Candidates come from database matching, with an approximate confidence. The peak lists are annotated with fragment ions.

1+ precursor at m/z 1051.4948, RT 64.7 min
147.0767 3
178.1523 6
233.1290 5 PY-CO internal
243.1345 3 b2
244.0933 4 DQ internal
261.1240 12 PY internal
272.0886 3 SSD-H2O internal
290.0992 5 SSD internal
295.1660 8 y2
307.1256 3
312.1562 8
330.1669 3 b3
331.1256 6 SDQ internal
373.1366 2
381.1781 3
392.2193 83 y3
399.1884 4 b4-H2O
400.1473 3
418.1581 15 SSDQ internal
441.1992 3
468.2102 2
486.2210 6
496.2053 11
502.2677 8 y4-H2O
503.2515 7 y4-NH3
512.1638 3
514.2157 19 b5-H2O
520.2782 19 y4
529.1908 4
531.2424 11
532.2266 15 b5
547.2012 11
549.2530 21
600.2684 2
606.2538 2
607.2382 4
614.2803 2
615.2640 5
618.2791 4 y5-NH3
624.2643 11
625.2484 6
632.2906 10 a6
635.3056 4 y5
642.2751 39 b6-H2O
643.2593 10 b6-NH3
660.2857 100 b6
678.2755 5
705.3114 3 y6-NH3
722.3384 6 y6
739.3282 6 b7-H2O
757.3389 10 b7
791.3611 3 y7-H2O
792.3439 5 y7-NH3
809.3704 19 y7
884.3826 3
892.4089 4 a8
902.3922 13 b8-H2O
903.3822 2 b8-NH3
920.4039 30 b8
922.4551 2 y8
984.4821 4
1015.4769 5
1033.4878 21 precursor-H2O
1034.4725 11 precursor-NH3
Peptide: ELSSDQPYL - 99%
Calculated monoisotopic mass: 1050.4870 Da
Precursor error: +0.5 ppm
Explained intensity: 77%
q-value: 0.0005
Protein's organism: Homo sapiens
Precursor neutral mass: 1050.488 Da
Order not shown by the fragments: none

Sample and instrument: The sample was obtained from Homo sapiens. Experimental condition: strain: ECN90 beta-cell line; material: pancreatic beta cells; treatment: interferon-alpha; fraction: even HPLC fractions pool. Peptides analyzed as is, no protease digest. Mass spectrometer: Q Exactive HF.